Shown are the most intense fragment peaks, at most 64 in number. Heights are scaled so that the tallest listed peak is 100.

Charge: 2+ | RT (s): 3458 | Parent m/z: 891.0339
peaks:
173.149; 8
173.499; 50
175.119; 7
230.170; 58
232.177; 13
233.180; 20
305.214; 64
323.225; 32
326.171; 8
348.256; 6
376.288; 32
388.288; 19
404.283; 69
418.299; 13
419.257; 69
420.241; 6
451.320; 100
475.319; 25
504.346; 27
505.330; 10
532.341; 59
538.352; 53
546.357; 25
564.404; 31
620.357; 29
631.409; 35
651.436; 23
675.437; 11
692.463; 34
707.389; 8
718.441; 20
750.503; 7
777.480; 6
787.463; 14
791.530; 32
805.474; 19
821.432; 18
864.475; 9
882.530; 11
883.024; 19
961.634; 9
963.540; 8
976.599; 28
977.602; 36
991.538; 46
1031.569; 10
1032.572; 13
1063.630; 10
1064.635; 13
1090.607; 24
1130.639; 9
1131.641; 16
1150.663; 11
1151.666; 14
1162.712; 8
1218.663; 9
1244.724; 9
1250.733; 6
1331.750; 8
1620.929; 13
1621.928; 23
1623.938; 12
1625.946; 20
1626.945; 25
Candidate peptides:
- [+304.2071]-NIVSSPEVISK[+304.2071] (0.99)
PTMs: a TMTpro tag on the N-terminus and a TMTpro tag on K11 | Molecular formula: C67[13C]14H139N15[15N]4O24 | Monoisotopic mass: 1780.0591 Da | Precursor error: -3.3 ppm | Cleavages seen: 9 of 10 | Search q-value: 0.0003 | Neutral mass: 1780.053 Da
Fragment annotation:
305.214	whole tag
326.171	PEV internal
419.257	b1+
451.320	y1+
504.346	a2+
532.341	b2+
538.352	y2+
631.409	b3+
651.436	y3+
718.441	b4+
750.503	y4+
777.480	a5+
787.463	b5-H2O+
805.474	b5+
882.530	precursor-NH3++
883.024	precursor-NH3++ iso1
976.599	y6+
1031.569	b7+
1063.630	y7+
1130.639	b8+
1150.663	y8+
1151.666	y8+ iso1

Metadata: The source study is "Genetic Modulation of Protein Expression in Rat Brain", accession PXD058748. Sampled organism(s): Rattus norvegicus. Sample conditions: material: whole brain. Proteolysis was carried out with trypsin. The measurements used Orbitrap Fusion as the mass spectrometer and HCD for fragmentation.